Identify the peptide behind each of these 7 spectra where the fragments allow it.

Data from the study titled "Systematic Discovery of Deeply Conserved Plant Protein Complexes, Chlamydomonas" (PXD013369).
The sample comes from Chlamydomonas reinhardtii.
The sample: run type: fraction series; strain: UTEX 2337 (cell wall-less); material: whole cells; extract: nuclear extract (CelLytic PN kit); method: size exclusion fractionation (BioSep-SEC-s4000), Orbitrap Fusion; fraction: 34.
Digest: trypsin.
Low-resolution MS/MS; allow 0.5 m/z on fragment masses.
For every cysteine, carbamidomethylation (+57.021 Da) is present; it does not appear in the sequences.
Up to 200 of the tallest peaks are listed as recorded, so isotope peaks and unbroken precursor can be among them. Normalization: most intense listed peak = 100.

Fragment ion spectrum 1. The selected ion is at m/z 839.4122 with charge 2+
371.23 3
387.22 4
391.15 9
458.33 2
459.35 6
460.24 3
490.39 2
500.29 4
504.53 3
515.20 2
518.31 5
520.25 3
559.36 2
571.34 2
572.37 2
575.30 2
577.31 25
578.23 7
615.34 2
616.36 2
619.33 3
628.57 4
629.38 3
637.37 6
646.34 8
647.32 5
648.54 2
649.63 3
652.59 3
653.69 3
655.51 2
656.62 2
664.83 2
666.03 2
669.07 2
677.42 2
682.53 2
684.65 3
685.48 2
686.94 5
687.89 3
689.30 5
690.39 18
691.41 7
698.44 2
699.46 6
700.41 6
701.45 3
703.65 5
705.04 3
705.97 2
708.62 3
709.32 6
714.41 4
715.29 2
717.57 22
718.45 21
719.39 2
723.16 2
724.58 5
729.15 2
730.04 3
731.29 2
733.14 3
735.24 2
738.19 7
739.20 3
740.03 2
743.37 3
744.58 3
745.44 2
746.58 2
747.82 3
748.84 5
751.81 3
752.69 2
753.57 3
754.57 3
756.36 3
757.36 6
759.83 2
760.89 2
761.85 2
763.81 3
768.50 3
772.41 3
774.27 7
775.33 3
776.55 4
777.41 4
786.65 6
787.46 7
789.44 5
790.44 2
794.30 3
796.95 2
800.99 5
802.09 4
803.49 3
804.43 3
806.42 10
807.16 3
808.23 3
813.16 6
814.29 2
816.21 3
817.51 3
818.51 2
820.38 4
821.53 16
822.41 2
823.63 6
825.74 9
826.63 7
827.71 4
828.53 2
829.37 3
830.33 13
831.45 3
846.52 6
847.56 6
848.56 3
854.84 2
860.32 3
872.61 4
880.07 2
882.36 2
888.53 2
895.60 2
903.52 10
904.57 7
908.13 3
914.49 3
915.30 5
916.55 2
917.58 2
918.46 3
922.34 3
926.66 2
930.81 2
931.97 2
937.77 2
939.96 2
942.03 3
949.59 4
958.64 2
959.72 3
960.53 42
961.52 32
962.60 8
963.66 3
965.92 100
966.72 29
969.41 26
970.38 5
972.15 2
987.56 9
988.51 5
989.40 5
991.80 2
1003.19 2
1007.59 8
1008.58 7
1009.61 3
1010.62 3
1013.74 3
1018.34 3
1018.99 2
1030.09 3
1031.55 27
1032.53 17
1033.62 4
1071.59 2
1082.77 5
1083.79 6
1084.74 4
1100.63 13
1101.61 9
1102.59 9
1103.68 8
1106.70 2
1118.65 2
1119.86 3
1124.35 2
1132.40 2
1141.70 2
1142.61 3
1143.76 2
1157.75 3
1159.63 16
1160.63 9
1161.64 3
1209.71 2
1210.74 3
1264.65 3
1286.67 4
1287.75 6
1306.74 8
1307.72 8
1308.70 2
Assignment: LEQFGAAGGGVLGESER picked at isotope +1
Confidence in the match: 0.99
Elemental formula: C71H113N21O26
Protein's organism: Chlamydomonas reinhardtii
Identified fragments: 391.15: y3, 520.25: y4, 577.31: y5, 690.39: y6, 789.44: y7, 846.52: y8, 903.52: y9, 960.53: y10, 1031.55: y11, 1102.59: y12, 1159.63: y13, 1306.74: y14, 371.23: b3, 518.31: b4, 575.30: b5, 646.34: b6, 888.53: b10, 987.56: b11, 1100.63: b12, 1157.75: b13, 1286.67: b14, 500.29: b4-H2O, 578.23: y5 M+1, 647.32: b6 M+1, 691.41: y6 M+1, 790.44: y7 M+1, 961.52: y10 M+1, 988.51: b11 M+1, 1032.53: y11 M+1, 1101.61: b12 M+1, 1160.63: y13 M+1, 1307.72: y14 M+1

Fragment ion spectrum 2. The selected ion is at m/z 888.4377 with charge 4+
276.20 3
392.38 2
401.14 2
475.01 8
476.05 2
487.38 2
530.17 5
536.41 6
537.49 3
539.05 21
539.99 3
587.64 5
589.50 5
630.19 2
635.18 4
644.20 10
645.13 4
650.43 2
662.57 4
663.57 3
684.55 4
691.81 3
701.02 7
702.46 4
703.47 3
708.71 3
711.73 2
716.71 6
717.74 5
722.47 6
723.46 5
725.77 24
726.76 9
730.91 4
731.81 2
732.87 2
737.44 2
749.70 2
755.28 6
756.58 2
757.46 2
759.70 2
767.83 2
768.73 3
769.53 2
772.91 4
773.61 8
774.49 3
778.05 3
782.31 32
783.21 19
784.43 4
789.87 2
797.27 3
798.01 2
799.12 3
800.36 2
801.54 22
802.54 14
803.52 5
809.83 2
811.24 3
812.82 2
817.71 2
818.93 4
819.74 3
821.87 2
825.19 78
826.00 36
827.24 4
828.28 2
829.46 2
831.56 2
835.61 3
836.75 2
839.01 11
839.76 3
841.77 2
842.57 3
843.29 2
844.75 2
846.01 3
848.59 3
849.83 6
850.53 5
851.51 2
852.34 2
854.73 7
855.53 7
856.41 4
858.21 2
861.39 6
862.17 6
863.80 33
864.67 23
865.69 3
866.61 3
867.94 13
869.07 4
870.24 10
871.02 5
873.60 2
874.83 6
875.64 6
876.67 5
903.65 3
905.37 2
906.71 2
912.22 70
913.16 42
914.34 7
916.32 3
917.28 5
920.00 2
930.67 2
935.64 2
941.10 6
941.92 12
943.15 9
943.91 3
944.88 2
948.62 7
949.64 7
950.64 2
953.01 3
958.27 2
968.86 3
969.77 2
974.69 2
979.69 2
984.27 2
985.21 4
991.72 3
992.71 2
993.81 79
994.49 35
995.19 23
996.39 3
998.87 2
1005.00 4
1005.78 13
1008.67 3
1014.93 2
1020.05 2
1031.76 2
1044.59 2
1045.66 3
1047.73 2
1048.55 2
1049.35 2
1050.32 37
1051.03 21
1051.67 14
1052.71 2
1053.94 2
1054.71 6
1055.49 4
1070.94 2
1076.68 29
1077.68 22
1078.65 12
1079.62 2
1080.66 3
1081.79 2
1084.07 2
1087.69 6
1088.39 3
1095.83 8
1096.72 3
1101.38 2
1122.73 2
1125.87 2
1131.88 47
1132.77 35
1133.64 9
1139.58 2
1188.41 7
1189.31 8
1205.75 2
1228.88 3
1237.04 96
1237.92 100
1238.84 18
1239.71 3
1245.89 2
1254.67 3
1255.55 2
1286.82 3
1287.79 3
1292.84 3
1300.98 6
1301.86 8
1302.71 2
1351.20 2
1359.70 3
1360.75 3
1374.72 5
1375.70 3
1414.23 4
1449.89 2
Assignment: ARLPYTVFQPLYIYGPN(deam)TAKDCEQWFVDR picked at isotope +2
Confidence in the match: 0.70
Not ruled out: ARLPYTVFQ(deam)PLYIYGPNTAKDCEQWFVDR picked at isotope +2 (0.15)
Identified fragments for the first candidate: 912.22: y15^2, 993.81: y16^2, 1050.32: y17^2, 1131.88: y18^2, 1237.04: y20^2, 825.19: y20^3, 867.94: y21^3, 702.46: b6, 801.54: b7, 948.62: b8, 1076.68: b9, 539.05: b9^2, 1286.82: b11, 644.20: b11^2, 1449.89: b12, 725.77: b12^2, 782.31: b13^2, 863.80: b14^2, 802.54: b7 M+1, 1077.68: b9 M+1

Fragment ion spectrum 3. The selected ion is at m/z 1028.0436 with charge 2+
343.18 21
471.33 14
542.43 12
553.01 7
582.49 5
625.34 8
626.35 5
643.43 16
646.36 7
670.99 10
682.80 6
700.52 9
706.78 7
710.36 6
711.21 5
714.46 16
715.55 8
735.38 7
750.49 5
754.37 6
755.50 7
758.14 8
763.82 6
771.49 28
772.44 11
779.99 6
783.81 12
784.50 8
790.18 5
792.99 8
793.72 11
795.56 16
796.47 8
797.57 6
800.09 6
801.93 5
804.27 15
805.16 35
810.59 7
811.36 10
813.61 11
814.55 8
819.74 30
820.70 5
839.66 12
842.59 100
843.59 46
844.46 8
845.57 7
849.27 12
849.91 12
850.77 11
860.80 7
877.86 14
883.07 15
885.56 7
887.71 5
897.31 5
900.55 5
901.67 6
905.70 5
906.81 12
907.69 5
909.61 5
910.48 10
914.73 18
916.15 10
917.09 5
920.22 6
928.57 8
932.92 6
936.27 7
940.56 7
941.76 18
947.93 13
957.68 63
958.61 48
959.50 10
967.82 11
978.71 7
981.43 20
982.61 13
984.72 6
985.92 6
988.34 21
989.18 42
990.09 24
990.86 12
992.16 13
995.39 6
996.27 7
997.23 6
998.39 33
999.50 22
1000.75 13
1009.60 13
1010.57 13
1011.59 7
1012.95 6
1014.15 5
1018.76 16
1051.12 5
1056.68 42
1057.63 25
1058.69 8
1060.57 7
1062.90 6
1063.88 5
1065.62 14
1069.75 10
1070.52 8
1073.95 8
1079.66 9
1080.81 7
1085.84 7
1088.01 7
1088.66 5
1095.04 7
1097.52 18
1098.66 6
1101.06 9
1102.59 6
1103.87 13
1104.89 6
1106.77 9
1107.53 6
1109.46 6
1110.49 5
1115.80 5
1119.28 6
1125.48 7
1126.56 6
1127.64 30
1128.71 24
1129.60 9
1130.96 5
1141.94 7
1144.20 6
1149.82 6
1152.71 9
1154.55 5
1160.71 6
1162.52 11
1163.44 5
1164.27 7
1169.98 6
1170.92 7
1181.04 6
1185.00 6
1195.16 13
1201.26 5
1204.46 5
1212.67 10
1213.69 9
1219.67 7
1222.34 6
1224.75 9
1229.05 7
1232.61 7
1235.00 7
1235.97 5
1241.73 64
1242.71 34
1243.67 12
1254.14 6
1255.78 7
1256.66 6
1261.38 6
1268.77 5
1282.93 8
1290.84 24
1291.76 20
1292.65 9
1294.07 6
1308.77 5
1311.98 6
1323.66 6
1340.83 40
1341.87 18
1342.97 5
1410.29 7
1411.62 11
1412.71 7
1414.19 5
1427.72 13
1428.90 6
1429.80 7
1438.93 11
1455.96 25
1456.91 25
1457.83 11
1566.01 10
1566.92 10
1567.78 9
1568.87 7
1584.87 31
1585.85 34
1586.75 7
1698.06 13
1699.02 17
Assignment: ATAIIEDVNAVDAGATAKPAR picked at isotope +1
Confidence in the match: 0.99
Elemental formula: C87H148N26O31
Protein's organism: Chlamydomonas reinhardtii
Identified fragments: 343.18: y3, 471.33: y4, 542.43: y5, 643.43: y6, 771.49: y8, 842.59: y9, 957.68: y10, 1056.68: y11, 1127.64: y12, 1241.73: y13, 1340.83: y14, 670.99: y14^2, 1455.96: y15, 1584.87: y16, 1698.06: y17, 941.76: y19^2, 992.16: y20^2, 813.61: b8, 1212.67: b12, 1224.75: y13-NH3, 795.56: b8-H2O, 909.61: b9-H2O, 910.48: b9-NH3, 1079.66: b11-H2O, 1255.78: a13, 714.46: b7 or y7, 1018.76: p-H2O^2, 772.44: y8 M+1, 796.47: b8-H2O M+1, 843.59: y9 M+1, 958.61: y10 M+1, 1057.63: y11 M+1, 1080.81: b11-H2O M+1, 1128.71: y12 M+1, 1213.69: b12 M+1, 1242.71: y13 M+1, 1341.87: y14 M+1, 1456.91: y15 M+1, 1585.85: y16 M+1, 1699.02: y17 M+1

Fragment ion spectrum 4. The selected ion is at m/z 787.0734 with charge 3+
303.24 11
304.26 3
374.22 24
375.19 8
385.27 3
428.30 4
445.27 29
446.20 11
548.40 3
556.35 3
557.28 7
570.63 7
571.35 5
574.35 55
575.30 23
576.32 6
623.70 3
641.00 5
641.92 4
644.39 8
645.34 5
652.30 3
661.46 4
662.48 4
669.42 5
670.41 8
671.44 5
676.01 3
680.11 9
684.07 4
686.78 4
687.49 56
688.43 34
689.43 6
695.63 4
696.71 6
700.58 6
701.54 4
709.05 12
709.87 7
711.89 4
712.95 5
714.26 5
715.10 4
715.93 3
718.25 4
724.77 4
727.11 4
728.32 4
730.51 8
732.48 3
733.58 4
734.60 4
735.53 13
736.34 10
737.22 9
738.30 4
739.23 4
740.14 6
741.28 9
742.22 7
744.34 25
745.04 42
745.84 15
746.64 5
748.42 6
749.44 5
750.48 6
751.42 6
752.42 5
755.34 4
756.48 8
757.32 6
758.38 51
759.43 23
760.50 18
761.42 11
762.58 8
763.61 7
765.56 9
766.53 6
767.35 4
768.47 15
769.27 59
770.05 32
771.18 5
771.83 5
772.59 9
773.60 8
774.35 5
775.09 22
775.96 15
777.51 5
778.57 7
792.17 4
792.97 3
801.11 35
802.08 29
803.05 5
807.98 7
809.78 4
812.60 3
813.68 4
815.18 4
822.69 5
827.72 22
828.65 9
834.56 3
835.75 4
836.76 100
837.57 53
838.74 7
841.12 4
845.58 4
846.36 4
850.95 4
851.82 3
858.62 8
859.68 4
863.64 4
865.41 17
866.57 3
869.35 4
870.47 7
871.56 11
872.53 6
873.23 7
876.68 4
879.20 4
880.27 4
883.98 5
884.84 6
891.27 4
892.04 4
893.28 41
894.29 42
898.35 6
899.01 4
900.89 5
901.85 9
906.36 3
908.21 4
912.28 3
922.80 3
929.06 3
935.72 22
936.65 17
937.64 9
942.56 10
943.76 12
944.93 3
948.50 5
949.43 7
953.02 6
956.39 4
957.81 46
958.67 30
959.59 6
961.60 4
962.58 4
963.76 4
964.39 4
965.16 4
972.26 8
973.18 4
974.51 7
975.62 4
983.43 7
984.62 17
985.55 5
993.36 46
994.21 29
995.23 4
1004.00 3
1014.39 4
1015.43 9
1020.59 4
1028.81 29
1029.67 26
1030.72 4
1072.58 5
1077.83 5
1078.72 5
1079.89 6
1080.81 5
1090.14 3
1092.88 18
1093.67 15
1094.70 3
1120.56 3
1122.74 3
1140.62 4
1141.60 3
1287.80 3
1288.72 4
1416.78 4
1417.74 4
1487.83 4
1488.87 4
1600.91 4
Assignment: EAELEALLDRFEALALEAAQR picked at isotope +1
Confidence in the match: 0.95
Elemental formula: C103H168N28O35
Identified fragments: 303.24: y2, 374.22: y3, 445.27: y4, 574.35: y5, 687.49: y6, 758.38: y7, 871.56: y8, 942.56: y9, 858.62: y15^2, 894.29: y16^2, 1015.43: y18^2, 756.48: b7, 1140.62: b10, 1416.78: b12, 709.05: b12^2, 1487.83: b13, 744.34: b13^2, 1600.91: b14, 801.11: b14^2, 836.76: b15^2, 893.28: b16^2, 957.81: b17^2, 993.36: b18^2, 1028.81: b19^2, 1092.88: b20^2, 556.35: y5-H2O, 669.42: y6-H2O, 670.41: y6-NH3, 735.53: b13-H2O^2, 375.19: y3 M+1, 446.20: y4 M+1, 575.30: y5 M+1, 759.43: y7 M+1, 872.53: y8 M+1, 1141.60: b10 M+1, 1488.87: b13 M+1

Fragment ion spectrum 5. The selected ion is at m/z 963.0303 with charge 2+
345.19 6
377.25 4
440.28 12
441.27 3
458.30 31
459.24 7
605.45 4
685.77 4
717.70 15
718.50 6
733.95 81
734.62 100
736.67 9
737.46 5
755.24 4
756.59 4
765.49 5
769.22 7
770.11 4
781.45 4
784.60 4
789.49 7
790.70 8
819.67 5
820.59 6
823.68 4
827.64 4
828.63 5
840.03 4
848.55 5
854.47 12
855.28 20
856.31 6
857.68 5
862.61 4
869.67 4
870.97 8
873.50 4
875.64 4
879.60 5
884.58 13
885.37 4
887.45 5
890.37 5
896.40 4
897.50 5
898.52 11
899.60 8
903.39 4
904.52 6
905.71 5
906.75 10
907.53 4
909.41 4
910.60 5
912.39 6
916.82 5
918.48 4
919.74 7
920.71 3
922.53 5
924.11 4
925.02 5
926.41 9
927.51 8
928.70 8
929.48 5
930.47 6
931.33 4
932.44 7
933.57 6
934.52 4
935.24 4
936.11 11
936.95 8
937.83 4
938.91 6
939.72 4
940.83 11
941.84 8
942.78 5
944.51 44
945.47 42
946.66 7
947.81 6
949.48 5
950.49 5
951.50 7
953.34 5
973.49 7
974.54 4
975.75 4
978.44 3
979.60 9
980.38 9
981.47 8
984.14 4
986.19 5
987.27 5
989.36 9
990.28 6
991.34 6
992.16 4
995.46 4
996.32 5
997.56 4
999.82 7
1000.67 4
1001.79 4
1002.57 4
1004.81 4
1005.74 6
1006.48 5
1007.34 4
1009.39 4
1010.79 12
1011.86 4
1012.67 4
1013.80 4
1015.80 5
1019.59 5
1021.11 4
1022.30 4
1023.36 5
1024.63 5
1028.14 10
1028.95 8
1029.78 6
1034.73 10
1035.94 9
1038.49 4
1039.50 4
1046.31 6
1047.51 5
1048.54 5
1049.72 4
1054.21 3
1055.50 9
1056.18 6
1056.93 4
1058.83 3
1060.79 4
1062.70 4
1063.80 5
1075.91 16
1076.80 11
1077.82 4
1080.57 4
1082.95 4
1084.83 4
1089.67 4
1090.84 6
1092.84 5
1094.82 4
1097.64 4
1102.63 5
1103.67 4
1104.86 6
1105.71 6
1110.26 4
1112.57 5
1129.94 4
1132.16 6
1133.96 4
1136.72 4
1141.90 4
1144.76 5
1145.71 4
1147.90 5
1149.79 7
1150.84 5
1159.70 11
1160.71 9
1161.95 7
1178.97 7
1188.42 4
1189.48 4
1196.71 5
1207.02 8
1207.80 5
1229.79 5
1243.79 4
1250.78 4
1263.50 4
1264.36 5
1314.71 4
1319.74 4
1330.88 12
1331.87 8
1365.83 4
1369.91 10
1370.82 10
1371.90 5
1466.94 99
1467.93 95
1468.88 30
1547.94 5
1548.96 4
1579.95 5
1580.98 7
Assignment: TDKLPPLGEALALLDMAR picked at isotope +1
Confidence in the match: 0.99
Elemental formula: C85H146N22O26S
Protein's organism: Chlamydomonas reinhardtii
Identified fragments: 377.25: y3, 605.45: y5, 789.49: y7, 1159.70: y11, 1369.91: y13, 1466.94: y14, 733.95: y14^2, 1579.95: y15, 790.70: y15^2, 854.47: y16^2, 345.19: b3, 458.30: b4, 1547.94: b15, 884.58: y8-H2O, 440.28: b4-H2O, 459.24: b4 M+1, 1160.71: y11 M+1, 1370.82: y13 M+1, 1467.93: y14 M+1, 1548.96: b15 M+1

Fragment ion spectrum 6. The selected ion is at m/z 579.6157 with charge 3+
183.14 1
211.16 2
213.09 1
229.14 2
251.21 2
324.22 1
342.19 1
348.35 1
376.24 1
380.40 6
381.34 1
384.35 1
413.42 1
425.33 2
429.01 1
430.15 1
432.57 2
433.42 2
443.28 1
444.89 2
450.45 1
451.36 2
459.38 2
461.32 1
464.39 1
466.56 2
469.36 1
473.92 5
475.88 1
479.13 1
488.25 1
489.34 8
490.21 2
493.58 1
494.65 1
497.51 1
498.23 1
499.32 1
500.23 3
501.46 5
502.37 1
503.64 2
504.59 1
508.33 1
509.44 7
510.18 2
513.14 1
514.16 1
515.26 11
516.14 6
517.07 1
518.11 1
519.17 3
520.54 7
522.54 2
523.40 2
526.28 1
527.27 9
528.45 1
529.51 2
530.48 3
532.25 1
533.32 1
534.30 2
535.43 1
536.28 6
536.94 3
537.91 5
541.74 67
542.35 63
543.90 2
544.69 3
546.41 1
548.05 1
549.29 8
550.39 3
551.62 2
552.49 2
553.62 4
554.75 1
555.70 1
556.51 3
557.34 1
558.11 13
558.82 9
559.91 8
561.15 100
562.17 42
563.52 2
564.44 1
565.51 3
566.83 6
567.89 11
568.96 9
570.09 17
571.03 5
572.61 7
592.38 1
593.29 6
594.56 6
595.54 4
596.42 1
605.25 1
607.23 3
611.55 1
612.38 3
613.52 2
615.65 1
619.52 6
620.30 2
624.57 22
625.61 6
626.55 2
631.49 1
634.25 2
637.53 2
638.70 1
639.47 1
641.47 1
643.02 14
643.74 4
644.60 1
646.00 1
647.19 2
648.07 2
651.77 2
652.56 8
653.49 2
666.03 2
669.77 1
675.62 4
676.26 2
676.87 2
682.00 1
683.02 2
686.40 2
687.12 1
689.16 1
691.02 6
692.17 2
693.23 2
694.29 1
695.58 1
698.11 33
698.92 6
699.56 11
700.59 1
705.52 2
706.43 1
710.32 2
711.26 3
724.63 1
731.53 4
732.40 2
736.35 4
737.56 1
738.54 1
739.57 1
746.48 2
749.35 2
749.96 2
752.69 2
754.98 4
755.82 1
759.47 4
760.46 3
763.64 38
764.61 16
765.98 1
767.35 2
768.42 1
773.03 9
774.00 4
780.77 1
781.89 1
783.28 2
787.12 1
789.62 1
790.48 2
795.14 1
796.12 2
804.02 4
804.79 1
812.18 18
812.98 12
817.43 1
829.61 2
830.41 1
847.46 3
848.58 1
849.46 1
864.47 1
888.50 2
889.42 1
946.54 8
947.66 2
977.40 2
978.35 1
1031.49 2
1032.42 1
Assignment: LPMFGCRDPM(ox)QVLR picked at isotope +1
Confidence in the match: 0.99
Elemental formula: C74H122N22O20S3
Identified fragments: 515.26: y4, 759.47: y6, 624.57: y10^2, 698.11: y11^2, 763.64: y12^2, 812.18: y13^2, 541.74: y13^3, 211.16: b2, 489.34: b4 or b8^2

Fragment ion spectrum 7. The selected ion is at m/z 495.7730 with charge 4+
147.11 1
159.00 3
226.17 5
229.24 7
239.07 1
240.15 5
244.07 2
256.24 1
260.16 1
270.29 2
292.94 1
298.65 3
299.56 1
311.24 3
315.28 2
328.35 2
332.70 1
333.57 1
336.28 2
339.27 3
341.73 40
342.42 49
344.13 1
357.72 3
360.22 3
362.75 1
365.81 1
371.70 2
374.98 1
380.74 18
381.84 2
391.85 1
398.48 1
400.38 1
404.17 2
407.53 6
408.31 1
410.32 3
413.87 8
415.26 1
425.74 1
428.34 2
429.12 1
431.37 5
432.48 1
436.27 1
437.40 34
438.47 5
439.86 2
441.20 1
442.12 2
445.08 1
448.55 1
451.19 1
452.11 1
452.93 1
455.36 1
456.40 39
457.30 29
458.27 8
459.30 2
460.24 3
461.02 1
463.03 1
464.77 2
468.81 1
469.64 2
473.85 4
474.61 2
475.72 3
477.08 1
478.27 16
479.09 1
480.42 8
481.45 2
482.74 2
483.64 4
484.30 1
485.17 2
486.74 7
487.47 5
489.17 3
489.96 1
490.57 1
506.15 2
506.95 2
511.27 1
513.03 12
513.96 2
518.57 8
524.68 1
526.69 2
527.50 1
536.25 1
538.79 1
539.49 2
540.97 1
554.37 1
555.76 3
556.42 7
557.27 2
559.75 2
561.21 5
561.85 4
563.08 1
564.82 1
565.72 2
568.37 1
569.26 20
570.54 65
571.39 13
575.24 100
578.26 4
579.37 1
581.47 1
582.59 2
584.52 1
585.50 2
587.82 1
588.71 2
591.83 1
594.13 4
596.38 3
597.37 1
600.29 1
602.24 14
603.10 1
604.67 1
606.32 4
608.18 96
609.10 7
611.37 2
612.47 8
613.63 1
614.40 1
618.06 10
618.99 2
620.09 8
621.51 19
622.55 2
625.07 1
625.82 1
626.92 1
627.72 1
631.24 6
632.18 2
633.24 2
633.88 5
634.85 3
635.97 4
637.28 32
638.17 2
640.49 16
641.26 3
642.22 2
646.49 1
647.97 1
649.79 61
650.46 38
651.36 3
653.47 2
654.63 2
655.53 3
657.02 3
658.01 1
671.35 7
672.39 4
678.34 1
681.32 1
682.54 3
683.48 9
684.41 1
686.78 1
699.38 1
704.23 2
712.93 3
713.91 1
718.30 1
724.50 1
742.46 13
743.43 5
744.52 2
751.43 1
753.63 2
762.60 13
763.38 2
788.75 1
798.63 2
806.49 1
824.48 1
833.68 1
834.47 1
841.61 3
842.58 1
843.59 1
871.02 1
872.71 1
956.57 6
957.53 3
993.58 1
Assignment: ASVGLKDAVN(deam)GREPKPAAAK
Confidence in the match: 0.85
Not ruled out: ASVGLKDAVNGR(cit)EPKPAAAK (0.10)
The doubt is over which residue is modified.
Elemental formula: C85H146N26O28
Mass error: -8.6 ppm
Protein's organism: Chlamydomonas reinhardtii
Identified fragments for the first candidate: 360.22: y4, 682.54: y7, 341.73: y7^2, 513.03: y10^2, 342.42: y10^3, 570.54: y11^2, 380.74: y11^3, 413.87: y12^3, 437.40: y13^3, 518.57: y15^3, 575.24: y17^3, 608.18: y18^3, 637.28: y19^3, 159.00: b2, 315.28: b4, 556.42: b6, 671.35: b7, 742.46: b8, 841.61: b9, 956.57: b10, 649.79: b13^2, 762.60: b15^2, 557.27: b6 M+1, 672.39: b7 M+1, 743.43: b8 M+1, 842.58: b9 M+1, 957.53: b10 M+1